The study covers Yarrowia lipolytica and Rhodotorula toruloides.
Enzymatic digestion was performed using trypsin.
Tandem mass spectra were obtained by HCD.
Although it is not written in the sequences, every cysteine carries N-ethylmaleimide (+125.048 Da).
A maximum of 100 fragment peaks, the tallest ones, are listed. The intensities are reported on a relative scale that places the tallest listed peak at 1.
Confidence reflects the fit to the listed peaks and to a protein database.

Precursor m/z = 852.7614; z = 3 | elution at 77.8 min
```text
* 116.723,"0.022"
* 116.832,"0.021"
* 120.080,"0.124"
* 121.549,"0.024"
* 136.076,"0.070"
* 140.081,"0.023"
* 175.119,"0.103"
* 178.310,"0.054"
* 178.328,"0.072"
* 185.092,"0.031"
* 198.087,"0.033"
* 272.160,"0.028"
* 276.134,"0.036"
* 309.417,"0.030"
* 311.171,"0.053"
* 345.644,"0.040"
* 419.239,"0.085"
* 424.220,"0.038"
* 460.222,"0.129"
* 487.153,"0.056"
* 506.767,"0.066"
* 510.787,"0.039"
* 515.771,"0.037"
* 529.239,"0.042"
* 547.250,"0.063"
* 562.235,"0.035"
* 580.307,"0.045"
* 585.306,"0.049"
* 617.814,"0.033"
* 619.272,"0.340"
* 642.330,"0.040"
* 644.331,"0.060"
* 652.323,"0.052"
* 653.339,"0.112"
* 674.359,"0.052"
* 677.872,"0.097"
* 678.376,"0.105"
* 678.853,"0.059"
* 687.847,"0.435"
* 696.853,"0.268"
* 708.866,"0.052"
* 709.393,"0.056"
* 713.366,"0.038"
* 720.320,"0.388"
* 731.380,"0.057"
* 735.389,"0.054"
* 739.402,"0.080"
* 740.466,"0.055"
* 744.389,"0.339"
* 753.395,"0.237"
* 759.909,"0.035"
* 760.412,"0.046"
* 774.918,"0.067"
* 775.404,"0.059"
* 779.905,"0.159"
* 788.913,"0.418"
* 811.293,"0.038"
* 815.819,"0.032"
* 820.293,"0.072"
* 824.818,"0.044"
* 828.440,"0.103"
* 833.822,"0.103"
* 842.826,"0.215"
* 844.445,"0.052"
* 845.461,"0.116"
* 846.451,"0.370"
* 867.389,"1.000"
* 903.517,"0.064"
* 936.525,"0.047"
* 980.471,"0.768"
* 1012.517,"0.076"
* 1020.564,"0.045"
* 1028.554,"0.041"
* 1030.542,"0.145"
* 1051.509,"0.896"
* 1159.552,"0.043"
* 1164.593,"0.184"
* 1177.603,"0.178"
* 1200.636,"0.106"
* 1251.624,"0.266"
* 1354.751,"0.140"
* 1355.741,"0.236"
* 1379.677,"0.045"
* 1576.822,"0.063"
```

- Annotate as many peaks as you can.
  immonium F = 120.080, y1 = 175.119, int. PS = 185.092, int. SLA = 272.160, int. FQ = 276.134, b4 = 419.239, int. PSFQ = 460.222, b11-H2O++ = 506.767, b11++ = 515.771, int. PSFQS = 547.250, b12-H2O++ = 580.307, y5 = 619.272, b13-H2O++ = 644.331, b13++ = 653.339, b7 = 674.359, b14-H2O++ = 687.847, b14++ = 696.853, y6 = 720.320, b15-H2O++ = 744.389, b15++ = 753.395, b16-H2O++ = 779.905, b16++ = 788.913, b9-H2O = 828.440, b17++ = 845.461, b9 = 846.451, y7 = 867.389, y8 = 980.471, b11-H2O = 1012.517, b11 = 1030.542, y9 = 1051.509, y10 = 1164.593, b12 = 1177.603, y11 = 1251.624, y12 = 1379.677, b16 = 1576.822

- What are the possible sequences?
  APIHPSAATPSFQSLAIFTGEEER [99%]

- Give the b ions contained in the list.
  b4, b7, b9, b11, b12, b13, b14, b15, b16 and b17.

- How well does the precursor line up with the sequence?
  The error is -1.3 ppm, given a calculated m/z of 852.7625.

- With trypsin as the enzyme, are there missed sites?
  No.